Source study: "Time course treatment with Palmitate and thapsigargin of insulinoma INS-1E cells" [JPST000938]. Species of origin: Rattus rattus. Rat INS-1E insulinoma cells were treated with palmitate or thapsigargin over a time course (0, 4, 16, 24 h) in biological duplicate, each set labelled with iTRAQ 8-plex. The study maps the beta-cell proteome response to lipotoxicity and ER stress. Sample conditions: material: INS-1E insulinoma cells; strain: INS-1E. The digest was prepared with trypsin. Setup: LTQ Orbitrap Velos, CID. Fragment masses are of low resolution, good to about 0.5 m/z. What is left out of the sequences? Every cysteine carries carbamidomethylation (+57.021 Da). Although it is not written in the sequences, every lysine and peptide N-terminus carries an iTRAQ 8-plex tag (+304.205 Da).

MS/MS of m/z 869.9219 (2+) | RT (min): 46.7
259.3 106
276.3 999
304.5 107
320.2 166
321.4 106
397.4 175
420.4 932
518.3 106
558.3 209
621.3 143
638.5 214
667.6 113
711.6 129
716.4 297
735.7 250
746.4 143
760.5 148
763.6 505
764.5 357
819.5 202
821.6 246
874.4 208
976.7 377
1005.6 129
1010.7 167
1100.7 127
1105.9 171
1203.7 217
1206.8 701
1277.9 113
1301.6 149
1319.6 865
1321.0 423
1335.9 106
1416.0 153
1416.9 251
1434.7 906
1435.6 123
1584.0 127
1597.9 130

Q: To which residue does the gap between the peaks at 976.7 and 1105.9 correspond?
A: gap=129.2; residue=glutamate (E); residue mass=129.0

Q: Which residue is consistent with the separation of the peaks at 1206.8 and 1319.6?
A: Measured gap 112.8 versus residue mass 113.1: a match to leucine or isoleucine (L/I).

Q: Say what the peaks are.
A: {"276.3": "y2 +TR", "763.6": "y6", "1005.6": "y8 +LE", "1206.8": "y10 +SN", "1319.6": "y11 +I", "420.4": "b1 +D", "976.7": "b6", "1105.9": "b7 +E", "259.3": "y2-NH3", "746.4": "y6-NH3", "874.4": "y7-H2O", "1301.6": "y11-H2O", "716.4": "b4-H2O", "819.5": "a5"}

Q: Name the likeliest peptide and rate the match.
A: {"DISNLEENDETR": "confident"}